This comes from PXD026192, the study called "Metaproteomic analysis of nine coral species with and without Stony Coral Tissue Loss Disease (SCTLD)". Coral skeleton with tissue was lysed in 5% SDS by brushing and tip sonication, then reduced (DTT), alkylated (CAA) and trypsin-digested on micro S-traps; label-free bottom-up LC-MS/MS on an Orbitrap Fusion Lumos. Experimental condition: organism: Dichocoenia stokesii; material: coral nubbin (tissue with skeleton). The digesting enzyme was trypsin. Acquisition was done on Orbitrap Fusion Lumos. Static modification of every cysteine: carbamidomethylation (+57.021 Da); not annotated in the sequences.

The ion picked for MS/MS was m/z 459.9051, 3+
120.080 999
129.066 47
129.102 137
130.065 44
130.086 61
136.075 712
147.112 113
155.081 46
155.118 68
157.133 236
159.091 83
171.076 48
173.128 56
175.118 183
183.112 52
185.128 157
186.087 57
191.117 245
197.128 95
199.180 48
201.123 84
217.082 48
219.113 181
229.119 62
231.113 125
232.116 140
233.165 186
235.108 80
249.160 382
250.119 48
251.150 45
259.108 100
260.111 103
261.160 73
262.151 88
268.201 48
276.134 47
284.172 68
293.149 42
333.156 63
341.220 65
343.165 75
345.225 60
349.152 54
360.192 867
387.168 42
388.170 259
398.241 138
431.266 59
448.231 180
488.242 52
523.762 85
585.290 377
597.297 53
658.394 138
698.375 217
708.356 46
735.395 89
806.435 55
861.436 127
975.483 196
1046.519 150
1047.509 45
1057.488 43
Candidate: IAFANYLHWSR (confident, 99%)
Modifications: none | Precursor error: -4.0 ppm | Explained intensity: 51%
Annotation: immonium F = 120.08 | immonium Y = 136.08 | a2 = 157.13 | immonium W = 159.09 | y1 = 175.12 | b2 = 185.13 | int. AN = 186.09 | int. AF-CO = 191.12 | int. AF = 219.11 | int. LH = 251.15 | y2 = 262.15 | y4++ = 293.15 | int. FAN = 333.16 | int. ANY = 349.15 | y3 = 448.23 | y7++ = 488.24 | y8++ = 523.76 | y4 = 585.29 | y9++ = 597.30 | y5 = 698.38 | y6 = 861.44 | y7 = 975.48 | y8 = 1046.52